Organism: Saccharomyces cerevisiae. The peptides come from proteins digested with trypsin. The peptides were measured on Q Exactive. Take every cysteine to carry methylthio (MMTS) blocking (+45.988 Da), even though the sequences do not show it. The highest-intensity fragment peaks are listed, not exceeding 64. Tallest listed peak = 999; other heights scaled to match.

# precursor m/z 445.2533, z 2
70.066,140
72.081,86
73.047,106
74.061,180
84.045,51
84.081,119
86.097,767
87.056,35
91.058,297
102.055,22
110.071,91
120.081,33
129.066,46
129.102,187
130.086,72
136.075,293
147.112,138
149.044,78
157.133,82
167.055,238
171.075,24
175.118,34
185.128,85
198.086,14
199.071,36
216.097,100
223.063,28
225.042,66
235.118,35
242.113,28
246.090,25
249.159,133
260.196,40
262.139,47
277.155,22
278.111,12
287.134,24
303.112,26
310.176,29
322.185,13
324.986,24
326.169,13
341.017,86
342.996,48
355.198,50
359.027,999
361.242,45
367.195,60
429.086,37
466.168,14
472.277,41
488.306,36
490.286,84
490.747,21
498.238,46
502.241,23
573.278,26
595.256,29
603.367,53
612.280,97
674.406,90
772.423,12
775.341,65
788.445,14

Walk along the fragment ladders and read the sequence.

Precursor at m/z 445.2533 and 2+, hence neutral mass 888.492 Da.

The y-ion series, read from the C-terminus, with a start of 19.018 (water plus a proton):
y1 147.112: +128.094 = K
y2 260.196: +113.084 = L/I
y3 361.242: +101.046 = T
y4 490.286: +129.044 = E
y5 603.367: +113.081 = L/I
y6 674.406: +71.039 = A
y7 788.445: +114.039 = N
Subtracting the last y ion from MH+: 101.05 = T

Start at 1.007 (a proton) and follow the b series from the N-terminus:
b2 216.097: +215.090 = a gap that could be N + T, or Q + S
b3 287.134: +71.037 = A

With a calculated mass of 888.492 Da, TNALETLK is the matched peptide. The masses do not tell L from I, so that choice is not read from the ladders.

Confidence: almost certain
Fragment assignments: 74.061 [a1] | 84.045 [immonium E-H2O] | 84.081 [immonium K-NH3] | 86.097 [immonium L/I] | 87.056 [immonium N] | 102.055 [immonium E] | 129.102 [y1-H2O] | 130.086 [y1-NH3] | 147.112 [y1] | 198.086 [b2-H2O] | 199.071 [b2-NH3] | 216.097 [b2] | 260.196 [y2] | 287.134 [b3] | 361.242 [y3] | 472.277 [y4-H2O] | 490.286 [y4] | 603.367 [y5] | 674.406 [y6] | 788.445 [y7]